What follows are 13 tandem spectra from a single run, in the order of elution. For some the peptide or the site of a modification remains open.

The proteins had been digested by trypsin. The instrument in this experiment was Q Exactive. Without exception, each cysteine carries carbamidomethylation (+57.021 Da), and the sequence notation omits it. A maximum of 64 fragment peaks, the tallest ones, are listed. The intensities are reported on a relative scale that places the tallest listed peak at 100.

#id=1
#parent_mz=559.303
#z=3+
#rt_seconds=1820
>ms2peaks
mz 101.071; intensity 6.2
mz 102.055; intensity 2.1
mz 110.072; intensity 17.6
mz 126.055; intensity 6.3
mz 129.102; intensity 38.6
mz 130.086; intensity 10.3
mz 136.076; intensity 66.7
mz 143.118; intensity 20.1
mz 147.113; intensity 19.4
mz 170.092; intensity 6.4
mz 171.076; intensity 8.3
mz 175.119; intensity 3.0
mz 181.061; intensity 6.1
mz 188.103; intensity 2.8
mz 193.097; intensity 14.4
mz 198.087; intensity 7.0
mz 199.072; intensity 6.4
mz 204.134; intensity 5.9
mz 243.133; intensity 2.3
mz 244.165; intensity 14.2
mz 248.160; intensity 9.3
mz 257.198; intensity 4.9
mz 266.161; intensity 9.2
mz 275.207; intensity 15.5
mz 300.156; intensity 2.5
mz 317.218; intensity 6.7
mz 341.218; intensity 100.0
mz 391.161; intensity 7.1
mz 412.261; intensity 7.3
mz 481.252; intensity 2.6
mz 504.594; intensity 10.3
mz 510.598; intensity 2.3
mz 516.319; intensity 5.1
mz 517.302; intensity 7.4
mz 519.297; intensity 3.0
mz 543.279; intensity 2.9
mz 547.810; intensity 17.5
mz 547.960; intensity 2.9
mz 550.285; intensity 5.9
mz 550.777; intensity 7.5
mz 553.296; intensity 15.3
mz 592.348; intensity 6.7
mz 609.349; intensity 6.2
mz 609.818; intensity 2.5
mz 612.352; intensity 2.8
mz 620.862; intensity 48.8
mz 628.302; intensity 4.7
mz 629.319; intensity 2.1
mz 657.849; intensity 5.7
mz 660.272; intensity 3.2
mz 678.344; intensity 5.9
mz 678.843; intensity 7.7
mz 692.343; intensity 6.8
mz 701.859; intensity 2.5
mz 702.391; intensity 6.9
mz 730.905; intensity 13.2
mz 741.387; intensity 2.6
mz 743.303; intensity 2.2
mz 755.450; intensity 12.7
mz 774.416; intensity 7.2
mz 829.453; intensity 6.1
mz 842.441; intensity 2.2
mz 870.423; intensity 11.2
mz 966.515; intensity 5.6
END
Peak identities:
147.113 → y1 +K
275.207 → y2 +K
412.261 → y3 +H
755.450 → y6 +PVF
592.348 → y10²⁺
620.862 → y11²⁺ +G
702.391 → y12²⁺ +Y
730.905 → y13²⁺ +G
774.416 → y14²⁺ +S
129.102 → y1-H2O
130.086 → y1-NH3
257.198 → y2-H2O
612.352 → y11-NH3²⁺
198.087 → b2-H2O
199.072 → b2-NH3
660.272 → b7-H2O
550.285 → b11-H2O²⁺
550.777 → b11-NH3²⁺
692.343 → b13-H2O²⁺
101.071 → a1
188.103 → a2
553.296 → precursor-H2O³⁺
244.165 → int. TK[Methyl]
266.161 → int. HK
341.218 → int. TK[Methyl]P
481.252 → int. PVFH
609.349 → int. PVFHK
110.072 → immonium H
136.076 → immonium Y
Best hit: QSGYGGQTK[Methyl]PVFHKK - 0.85; none of these - 0.15
Mods: methylation on K9; Calculated mass: 1674.8842 Da; Precursor neutral mass: 1674.887 Da

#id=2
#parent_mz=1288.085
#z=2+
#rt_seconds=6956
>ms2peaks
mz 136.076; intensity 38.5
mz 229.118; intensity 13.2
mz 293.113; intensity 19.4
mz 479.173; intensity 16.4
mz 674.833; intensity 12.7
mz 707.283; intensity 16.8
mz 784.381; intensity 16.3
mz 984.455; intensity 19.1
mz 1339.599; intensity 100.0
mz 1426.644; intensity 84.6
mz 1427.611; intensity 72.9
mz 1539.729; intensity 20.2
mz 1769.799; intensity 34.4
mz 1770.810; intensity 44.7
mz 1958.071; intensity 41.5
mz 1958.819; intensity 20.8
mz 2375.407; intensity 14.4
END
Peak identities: none
Best hit: unknown
Precursor neutral mass: 2574.155 Da

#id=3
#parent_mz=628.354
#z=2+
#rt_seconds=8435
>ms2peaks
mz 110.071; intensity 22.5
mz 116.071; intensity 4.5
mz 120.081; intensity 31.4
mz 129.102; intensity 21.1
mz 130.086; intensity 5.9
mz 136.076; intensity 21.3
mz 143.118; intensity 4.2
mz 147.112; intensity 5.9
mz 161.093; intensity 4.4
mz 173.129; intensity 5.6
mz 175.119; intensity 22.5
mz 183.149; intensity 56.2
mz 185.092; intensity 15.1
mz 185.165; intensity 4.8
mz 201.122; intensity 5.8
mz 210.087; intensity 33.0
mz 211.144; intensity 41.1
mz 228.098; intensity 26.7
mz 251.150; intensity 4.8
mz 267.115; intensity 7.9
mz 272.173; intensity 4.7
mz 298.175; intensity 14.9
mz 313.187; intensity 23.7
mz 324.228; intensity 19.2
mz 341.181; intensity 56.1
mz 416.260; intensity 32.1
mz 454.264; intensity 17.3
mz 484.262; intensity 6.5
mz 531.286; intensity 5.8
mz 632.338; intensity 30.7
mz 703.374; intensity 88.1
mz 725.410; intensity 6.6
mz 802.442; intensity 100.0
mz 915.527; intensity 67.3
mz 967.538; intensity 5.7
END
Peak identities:
175.119 → y1 +R
416.260 → y4 +VAA
531.286 → y5 +D
632.338 → y6 +T
703.374 → y7 +A
802.442 → y8 +V
915.527 → y9 +L
228.098 → b2 +[Carbamyl]-SP
341.181 → b3 +I
454.264 → b4 +L
725.410 → b7 +VAT
210.087 → b2-H2O
313.187 → a3
183.149 → int. PI-CO
211.144 → int. PI
324.228 → int. PIL
Best hit: [Carbamyl]-SPILVATDVAAR - 0.90
Mods: carbamylation on the N-terminus; Calculated mass: 1254.6932 Da; Precursor neutral mass: 1254.693 Da

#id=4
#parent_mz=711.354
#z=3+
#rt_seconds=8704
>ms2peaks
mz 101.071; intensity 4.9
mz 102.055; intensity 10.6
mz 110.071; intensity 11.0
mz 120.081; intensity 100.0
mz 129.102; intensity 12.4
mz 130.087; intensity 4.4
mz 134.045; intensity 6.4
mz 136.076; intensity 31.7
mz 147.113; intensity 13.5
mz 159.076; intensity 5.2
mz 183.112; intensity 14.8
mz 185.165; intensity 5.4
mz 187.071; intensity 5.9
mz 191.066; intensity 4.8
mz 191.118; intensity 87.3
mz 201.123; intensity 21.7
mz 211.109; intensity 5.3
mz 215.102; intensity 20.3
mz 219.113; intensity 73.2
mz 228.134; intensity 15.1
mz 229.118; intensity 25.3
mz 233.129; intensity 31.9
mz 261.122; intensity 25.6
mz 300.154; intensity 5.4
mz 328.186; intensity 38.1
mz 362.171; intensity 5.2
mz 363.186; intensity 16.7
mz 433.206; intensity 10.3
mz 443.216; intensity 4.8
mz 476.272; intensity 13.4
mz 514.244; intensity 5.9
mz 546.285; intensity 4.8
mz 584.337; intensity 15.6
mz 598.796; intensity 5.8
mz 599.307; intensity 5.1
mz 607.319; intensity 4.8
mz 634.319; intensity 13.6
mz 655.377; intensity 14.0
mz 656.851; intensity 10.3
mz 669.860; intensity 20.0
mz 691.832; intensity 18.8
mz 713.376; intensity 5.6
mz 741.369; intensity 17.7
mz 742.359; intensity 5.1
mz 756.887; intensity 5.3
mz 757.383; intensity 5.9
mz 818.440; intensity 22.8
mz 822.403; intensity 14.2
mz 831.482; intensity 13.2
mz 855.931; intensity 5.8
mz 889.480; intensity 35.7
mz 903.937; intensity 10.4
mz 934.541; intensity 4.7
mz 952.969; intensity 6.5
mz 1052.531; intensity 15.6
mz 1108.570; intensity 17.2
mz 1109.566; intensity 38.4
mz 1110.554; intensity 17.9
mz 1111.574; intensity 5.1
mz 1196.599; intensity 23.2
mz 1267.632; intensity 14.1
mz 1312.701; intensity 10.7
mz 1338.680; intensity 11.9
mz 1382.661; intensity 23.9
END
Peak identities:
147.113 → y1 +K
363.186 → y3 +SE
476.272 → y4 +L
831.482 → y7 +ELI
669.860 → y11²⁺
713.376 → y12²⁺ +S
756.887 → y13²⁺ +S
822.403 → y14²⁺ +M
903.937 → y15²⁺ +Y
229.118 → b2 +IN[Deamidated]
129.102 → y1-H2O
130.087 → y1-NH3
211.109 → b2-H2O
201.123 → a2
102.055 → immonium E
110.071 → immonium H
136.076 → immonium Y
757.383 → y13²⁺+i
Best hit: IN[Deamidated]PYMSSPCHIELILSEK - 0.75; INPYMSSPCHIELILSEK with an M+1 precursor - 0.15
The extra dalton could be deamidation or an isotope peak.
Precursor neutral mass: 2131.040 Da

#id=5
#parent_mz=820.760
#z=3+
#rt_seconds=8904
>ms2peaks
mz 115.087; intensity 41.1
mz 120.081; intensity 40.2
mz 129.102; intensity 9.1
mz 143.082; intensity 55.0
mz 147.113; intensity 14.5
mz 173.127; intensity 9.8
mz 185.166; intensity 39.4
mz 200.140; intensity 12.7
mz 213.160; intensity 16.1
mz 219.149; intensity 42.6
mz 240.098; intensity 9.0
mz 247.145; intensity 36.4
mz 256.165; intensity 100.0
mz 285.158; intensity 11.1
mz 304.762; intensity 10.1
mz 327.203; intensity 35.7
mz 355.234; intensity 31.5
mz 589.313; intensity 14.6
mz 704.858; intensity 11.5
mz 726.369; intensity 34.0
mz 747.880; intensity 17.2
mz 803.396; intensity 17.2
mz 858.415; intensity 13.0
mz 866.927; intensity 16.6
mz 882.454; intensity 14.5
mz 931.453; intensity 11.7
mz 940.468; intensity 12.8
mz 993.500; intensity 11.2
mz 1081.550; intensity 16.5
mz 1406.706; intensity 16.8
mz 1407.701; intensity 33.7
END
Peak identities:
147.113 → y1 +K
589.313 → y5
726.369 → y6 +H
882.454 → y8 +GV
1081.550 → y10 +AQ
1406.706 → y13 +PDI
143.082 → b1 +[Carbamyl]-V
256.165 → b2 +L
355.234 → b3 +V
129.102 → y1-H2O
993.500 → y9-NH3
866.927 → y16-NH3²⁺
931.453 → y17-NH3²⁺
115.087 → a1
185.166 → int. LV-CO
213.160 → int. LV
285.158 → int. QGV
327.203 → int. LVN
120.081 → immonium F
Best hit: [Carbamyl]-VLVNIEQQSPDIAQGVHGHFTK - 0.35; none of these - 0.65
Precursor neutral mass: 2459.258 Da

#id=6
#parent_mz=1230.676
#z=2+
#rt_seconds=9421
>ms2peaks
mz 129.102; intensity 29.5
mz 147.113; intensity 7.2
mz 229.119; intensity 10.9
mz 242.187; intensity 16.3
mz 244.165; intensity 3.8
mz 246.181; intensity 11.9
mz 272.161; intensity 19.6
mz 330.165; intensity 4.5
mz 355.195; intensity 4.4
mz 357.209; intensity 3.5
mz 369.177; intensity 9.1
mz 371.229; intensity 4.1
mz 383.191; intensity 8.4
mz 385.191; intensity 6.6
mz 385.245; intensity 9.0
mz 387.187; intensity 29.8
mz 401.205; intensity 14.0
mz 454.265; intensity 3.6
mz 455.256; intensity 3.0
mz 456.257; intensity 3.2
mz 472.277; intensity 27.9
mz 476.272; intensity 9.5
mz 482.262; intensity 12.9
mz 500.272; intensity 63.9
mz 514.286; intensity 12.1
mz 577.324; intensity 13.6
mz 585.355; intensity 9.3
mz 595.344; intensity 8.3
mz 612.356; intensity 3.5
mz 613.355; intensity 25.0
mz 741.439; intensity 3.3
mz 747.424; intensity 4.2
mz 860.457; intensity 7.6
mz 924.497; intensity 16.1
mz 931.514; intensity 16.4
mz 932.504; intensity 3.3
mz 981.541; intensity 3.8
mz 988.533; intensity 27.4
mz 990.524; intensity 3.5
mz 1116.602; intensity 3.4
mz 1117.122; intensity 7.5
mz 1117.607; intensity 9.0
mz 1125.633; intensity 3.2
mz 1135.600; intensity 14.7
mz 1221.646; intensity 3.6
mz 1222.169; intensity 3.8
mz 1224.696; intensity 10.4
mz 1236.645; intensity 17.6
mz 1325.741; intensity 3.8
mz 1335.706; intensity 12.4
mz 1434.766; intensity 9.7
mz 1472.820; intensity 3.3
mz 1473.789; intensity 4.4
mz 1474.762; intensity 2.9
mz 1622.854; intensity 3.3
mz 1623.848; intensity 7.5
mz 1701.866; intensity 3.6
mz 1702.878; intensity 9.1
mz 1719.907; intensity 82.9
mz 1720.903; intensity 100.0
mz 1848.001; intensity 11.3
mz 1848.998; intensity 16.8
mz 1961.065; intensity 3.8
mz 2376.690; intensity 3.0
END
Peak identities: none
Best hit: no confident match
Precursor neutral mass: 2459.337 Da

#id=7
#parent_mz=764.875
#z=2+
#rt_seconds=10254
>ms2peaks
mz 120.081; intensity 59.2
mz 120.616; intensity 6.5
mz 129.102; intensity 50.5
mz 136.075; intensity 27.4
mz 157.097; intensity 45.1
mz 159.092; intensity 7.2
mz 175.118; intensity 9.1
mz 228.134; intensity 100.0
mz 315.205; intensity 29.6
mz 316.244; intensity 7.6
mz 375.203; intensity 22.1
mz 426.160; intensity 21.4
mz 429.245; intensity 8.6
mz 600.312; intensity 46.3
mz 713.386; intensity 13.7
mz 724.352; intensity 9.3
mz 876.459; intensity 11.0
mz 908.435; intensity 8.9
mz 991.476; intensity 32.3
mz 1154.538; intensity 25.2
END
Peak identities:
315.205 → y3 +PAK
429.245 → y4 +N
600.312 → y6 +GN
713.386 → y7 +I
876.459 → y8 +Y
991.476 → y9 +D
1154.538 → y10 +Y
157.097 → b1 +[Carbamyl]-L
228.134 → b2 +A
375.203 → b3 +F
129.102 → a1
120.081 → immonium F
136.075 → immonium Y
Best hit: [Carbamyl]-LAFYDYIGNNPAK - 0.90
Mods: carbamylation on the N-terminus; Calculated mass: 1527.7358 Da; Precursor neutral mass: 1527.735 Da

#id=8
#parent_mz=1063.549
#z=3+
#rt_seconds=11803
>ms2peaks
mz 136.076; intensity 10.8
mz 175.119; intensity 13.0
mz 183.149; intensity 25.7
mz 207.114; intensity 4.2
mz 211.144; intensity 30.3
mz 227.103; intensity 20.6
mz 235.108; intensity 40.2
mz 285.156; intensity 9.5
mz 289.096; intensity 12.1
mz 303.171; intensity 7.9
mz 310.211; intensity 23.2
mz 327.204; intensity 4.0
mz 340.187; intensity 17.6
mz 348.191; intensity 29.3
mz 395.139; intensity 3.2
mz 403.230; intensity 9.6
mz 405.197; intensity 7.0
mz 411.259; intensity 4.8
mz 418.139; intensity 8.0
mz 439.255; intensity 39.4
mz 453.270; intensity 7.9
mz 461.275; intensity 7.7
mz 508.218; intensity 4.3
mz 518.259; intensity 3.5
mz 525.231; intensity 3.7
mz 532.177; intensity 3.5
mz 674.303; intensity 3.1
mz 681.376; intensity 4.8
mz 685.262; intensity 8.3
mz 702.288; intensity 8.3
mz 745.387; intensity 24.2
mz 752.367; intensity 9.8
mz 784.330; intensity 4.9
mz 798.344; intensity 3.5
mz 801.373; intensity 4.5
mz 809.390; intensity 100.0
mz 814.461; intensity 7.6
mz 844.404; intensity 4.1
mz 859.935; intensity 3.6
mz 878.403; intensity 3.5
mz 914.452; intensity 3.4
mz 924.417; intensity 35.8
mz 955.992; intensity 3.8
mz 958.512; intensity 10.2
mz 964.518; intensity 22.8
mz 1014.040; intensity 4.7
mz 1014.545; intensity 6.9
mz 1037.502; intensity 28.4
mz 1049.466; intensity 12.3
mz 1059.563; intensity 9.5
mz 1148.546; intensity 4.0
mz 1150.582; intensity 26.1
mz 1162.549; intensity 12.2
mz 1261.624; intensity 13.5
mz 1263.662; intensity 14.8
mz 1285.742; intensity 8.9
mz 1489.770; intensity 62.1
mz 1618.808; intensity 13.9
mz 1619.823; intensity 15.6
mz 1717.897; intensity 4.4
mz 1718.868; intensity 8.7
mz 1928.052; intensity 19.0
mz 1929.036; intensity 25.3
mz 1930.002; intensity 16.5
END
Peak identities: none
Best hit: not identified
Precursor neutral mass: 3187.625 Da

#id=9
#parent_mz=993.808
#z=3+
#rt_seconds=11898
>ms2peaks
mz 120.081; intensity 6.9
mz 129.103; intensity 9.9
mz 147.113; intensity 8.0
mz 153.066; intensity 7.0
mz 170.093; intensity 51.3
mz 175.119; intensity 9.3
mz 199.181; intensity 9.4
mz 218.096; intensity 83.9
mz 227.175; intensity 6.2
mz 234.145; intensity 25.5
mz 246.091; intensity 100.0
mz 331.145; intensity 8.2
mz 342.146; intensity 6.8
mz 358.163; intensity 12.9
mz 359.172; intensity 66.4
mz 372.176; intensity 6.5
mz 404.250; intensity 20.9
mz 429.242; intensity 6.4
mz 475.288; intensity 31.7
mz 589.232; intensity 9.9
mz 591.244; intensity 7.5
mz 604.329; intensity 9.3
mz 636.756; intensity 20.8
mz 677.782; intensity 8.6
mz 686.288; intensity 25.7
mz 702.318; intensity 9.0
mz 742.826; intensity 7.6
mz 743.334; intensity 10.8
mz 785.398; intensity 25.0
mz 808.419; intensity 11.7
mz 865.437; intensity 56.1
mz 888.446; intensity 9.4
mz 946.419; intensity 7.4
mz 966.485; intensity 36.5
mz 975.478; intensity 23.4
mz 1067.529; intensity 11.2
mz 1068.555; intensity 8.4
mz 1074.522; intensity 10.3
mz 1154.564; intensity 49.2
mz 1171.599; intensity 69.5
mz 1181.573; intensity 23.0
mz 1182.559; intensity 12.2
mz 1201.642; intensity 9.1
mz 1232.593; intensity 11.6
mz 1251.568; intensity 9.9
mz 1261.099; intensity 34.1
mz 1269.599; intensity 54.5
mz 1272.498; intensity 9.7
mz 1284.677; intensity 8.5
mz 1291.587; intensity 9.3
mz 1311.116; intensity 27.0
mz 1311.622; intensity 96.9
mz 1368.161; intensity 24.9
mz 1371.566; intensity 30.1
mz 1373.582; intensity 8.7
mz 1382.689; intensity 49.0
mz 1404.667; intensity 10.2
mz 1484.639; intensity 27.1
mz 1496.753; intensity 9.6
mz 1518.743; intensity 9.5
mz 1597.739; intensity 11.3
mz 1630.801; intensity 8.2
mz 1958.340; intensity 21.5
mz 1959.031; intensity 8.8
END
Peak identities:
147.113 → y1 +K
234.145 → y2 +S
404.250 → y4 +GI
475.288 → y5 +A
604.329 → y6 +E
808.419 → y8 +GF
865.437 → y9 +G
966.485 → y10 +T
1067.529 → y11 +T
1154.564 → y12 +S
1269.599 → y13 +D
1382.689 → y14 +I
1181.573 → y23²⁺
1311.116 → y26²⁺ +TGT
246.091 → b2 +NM
359.172 → b3 +I
1272.498 → b12
1371.566 → b13 +V
1484.639 → b14 +L
1597.739 → b15 +I
129.103 → y1-H2O
1251.568 → y13-H2O
342.146 → b3-NH3
218.096 → a2
199.181 → int. LI-CO
227.175 → int. LI
331.145 → int. CAV
120.081 → immonium F
Best hit: NMITGTSQADCAVLIIDSTTGGFEAGISK plus a sodium ion in place of a proton (+21.982 Da), site not determined - 0.90
Precursor neutral mass: 2978.402 Da

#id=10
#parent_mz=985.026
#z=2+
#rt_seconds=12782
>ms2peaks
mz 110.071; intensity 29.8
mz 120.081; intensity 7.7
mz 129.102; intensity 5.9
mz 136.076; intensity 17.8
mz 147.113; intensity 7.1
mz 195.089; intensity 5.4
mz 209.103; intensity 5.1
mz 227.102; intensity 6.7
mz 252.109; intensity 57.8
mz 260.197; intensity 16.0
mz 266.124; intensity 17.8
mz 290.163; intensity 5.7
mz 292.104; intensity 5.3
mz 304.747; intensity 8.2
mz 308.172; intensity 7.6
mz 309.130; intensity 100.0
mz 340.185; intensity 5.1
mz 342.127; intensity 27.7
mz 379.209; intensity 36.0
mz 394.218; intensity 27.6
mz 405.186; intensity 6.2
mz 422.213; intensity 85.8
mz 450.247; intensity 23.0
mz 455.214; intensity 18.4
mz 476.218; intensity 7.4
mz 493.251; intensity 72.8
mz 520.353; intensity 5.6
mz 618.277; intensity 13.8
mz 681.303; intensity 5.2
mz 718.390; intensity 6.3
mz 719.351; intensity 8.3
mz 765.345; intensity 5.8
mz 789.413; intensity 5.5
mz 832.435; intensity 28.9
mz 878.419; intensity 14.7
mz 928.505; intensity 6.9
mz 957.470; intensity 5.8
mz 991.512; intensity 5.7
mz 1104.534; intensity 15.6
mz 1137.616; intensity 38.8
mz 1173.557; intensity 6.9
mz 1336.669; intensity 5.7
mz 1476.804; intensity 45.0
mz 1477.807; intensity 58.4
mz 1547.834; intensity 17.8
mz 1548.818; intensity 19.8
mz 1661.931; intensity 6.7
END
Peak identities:
147.113 → y1 +K
260.197 → y2 +I
520.353 → y4 +FL
1137.616 → y9
1476.804 → y12 +PEI
1547.834 → y13 +A
252.109 → b2 +[Carbamyl]-AH
309.130 → b3 +G
422.213 → b4 +L
493.251 → b5 +A
719.351 → b7 +PE
832.435 → b8 +I
1173.557 → b11 +PED
129.102 → y1-H2O
394.218 → a4
195.089 → int. HG
227.102 → int. PE
308.172 → int. HGL
340.185 → int. PEI
379.209 → int. HGLA
455.214 → int. IPED
618.277 → int. PEDLY
765.345 → int. PEDLYF
110.071 → immonium H
120.081 → immonium F
136.076 → immonium Y
1477.807 → y12+i
Best hit: [Carbamyl]-AHGLAPEIPEDLYFLIK - 0.85; none of these - 0.15
Mods: carbamylation on the N-terminus; Calculated mass: 1968.0357 Da; Precursor neutral mass: 1968.037 Da

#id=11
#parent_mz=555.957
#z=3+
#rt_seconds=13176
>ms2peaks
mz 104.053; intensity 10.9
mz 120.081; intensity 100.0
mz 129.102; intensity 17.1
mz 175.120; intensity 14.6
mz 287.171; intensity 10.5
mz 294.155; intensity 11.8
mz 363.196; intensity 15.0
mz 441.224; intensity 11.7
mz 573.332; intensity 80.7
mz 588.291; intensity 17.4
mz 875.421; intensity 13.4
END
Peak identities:
175.120 → y1 +R
363.196 → y3 +TS
573.332 → y5 +PL
287.171 → y5²⁺
294.155 → b2 +[Carbamyl]-LH
441.224 → b3 +F
588.291 → b4 +F
875.421 → b7 +MVG
129.102 → a1
104.053 → immonium M
120.081 → immonium F
Best hit: [Carbamyl]-LHFFMVGFAPLTSR - 0.90
Mods: carbamylation on the N-terminus; Calculated mass: 1664.8497 Da; Precursor neutral mass: 1664.849 Da

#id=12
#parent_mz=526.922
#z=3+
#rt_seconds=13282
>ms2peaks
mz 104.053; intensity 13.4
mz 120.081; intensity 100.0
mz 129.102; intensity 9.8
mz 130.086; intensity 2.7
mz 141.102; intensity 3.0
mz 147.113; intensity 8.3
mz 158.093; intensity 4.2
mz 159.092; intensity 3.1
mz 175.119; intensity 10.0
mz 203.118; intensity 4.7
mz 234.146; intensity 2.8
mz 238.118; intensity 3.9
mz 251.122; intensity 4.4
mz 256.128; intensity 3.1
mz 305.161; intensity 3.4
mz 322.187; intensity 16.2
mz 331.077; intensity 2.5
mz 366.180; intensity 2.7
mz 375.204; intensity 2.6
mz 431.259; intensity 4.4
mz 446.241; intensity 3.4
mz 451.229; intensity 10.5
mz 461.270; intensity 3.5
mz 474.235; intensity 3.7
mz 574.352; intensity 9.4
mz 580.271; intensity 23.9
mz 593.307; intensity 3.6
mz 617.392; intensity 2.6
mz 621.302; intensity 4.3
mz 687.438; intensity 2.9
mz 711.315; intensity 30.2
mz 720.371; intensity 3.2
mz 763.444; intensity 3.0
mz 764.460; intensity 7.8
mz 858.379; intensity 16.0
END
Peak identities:
175.119 → y1 +R
322.187 → y2 +F
451.229 → y3 +E
580.271 → y4 +E
711.315 → y5 +M
858.379 → y6 +F
256.128 → b3 +APS
474.235 → b5 +AF
621.302 → b6 +F
720.371 → b7 +V
158.093 → y1-NH3
305.161 → y2-NH3
238.118 → b3-H2O
141.102 → a2
446.241 → a5
593.307 → a6
366.180 → int. AFF
104.053 → immonium M
120.081 → immonium F
Best hit: APSAFFVFMEEFR with an M+1 precursor - 0.99
Mods: none; Calculated mass: 1576.7384 Da; Precursor neutral mass: 1577.744 Da (M+1 peak)

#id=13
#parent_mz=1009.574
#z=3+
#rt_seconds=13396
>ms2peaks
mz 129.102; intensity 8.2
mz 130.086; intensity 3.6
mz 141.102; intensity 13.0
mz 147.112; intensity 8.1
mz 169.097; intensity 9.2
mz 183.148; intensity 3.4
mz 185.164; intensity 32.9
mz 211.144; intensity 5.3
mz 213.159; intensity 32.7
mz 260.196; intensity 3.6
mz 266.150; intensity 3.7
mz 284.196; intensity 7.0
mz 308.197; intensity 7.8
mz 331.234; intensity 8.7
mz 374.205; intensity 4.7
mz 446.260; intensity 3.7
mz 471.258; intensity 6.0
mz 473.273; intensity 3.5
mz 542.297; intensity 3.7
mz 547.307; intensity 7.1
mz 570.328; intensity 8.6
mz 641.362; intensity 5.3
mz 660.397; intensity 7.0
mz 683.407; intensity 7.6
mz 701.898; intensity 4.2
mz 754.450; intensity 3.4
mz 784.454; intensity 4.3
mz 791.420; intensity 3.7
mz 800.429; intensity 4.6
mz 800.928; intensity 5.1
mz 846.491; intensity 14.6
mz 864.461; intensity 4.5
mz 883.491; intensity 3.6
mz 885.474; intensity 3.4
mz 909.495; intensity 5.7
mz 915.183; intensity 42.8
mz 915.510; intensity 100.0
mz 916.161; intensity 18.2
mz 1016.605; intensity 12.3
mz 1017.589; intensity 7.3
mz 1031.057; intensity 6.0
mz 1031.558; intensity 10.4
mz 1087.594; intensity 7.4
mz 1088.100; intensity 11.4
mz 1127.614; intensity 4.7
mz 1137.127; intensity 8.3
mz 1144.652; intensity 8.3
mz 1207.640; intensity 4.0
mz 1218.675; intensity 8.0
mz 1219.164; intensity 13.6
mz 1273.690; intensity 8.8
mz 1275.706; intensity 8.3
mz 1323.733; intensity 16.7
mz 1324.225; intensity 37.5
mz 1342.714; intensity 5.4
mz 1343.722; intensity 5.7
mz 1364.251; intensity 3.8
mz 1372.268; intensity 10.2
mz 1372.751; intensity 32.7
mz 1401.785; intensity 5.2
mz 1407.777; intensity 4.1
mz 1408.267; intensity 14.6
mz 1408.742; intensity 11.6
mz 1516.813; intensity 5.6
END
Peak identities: none
Best hit: unidentified
Precursor neutral mass: 3025.700 Da